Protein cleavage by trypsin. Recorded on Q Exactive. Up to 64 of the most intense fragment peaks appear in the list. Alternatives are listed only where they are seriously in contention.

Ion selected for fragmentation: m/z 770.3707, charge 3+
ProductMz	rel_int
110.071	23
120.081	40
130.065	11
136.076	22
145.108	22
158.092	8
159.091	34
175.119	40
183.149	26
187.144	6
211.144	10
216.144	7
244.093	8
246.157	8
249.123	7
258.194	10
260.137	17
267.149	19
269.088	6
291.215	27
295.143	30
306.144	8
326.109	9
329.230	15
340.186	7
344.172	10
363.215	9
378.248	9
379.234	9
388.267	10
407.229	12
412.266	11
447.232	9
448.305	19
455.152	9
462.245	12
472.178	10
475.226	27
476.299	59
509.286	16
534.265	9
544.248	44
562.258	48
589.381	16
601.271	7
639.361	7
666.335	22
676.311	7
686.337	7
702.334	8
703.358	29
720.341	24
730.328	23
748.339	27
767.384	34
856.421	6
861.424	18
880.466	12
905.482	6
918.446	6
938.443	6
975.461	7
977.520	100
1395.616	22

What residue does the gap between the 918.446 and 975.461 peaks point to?
They sit 57.015 apart, and that matches glycine (G) (residue mass 57.021).

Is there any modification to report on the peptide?
Yes, this peptide has an iTRAQ 4-plex tag on the N-terminus.

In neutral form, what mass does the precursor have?
The expression (m/z − 1.00728) × 3 evaluates to 2308.090 Da.

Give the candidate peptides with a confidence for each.
(itraq4)-DSQSWIGGNNEPLTGFTWR (high)

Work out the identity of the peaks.
175.119 [y1], 462.245 [y3], 666.335 [y5], 767.384 [y6], 880.466 [y7], 977.520 [y8], 260.137 [b1], 475.226 [b3], 562.258 [b4], 748.339 [b5], 861.424 [b6], 918.446 [b7], 975.461 [b8], 158.092 [y1-17], 344.172 [y2-17], 544.248 [b4-18], 730.328 [b5-18], 447.232 [a3], 534.265 [a4], 720.341 [a5], 183.149 [internal-PL-28], 211.144 [internal-PL], 244.093 [internal-NE], 249.123 [internal-FT], 306.144 [internal-TGF], 340.186 [internal-EPL], 120.081 [immonium F], 159.091 [immonium W], 145.108 [cleaved tag]

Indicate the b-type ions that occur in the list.
b1, b3, b4, b5, b6, b7 and b8.